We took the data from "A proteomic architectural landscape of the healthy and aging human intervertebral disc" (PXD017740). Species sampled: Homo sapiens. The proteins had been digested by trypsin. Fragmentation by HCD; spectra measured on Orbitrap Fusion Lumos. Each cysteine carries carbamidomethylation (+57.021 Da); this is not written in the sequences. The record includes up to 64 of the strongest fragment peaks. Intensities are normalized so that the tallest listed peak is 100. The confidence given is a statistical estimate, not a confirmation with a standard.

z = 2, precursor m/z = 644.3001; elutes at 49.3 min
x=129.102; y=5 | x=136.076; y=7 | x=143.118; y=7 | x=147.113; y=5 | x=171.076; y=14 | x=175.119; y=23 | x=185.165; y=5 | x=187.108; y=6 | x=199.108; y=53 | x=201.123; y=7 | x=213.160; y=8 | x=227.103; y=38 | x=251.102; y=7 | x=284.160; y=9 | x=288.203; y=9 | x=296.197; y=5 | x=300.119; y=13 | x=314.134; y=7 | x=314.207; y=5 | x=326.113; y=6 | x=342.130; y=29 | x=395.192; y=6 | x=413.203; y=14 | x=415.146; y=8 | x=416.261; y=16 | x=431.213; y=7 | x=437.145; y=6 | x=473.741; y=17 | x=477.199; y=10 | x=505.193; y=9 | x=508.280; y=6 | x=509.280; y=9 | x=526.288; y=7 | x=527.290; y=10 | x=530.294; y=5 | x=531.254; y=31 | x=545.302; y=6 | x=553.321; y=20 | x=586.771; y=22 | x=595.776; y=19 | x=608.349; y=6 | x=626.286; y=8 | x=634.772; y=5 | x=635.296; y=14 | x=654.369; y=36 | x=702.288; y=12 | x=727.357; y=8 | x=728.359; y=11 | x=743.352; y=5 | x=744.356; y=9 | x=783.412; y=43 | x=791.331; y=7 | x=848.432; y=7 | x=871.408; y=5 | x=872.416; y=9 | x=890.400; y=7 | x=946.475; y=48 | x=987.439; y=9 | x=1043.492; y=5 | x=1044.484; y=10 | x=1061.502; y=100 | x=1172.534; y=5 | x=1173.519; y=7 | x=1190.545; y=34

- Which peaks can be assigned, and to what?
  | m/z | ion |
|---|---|
| 175.119 | y1+ |
| 288.203 | y2+ |
| 416.261 | y3+ |
| 553.321 | y4+ |
| 654.369 | y5+ |
| 783.412 | y6+ |
| 946.475 | y7+ |
| 473.741 | y7++ |
| 1061.502 | y8+ |
| 531.254 | y8++ |
| 1190.545 | y9+ |
| 595.776 | y9++ |
| 227.103 | b2+ |
| 342.130 | b3+ |
| 505.193 | b4+ |
| 1043.492 | y8-H2O+ |
| 1044.484 | y8-NH3+ |
| 1172.534 | y9-H2O+ |
| 1173.519 | y9-NH3+ |
| 586.771 | y9-H2O++ |
| 199.108 | a2+ |
| 314.134 | a3+ |
| 477.199 | a4+ |
| 635.296 | p-H2O++ |
| 136.076 | immonium Y |

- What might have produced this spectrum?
  PEDYETHQLR (0.99)

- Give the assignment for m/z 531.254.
  The ion y8++ gives the peak at m/z 531.254; it corresponds to the last 8 residues (DYETHQLR), charge 2+.

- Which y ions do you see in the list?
  y1, y2, y3, y4, y5, y6, y7, y8 and y9.

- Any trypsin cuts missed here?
  No.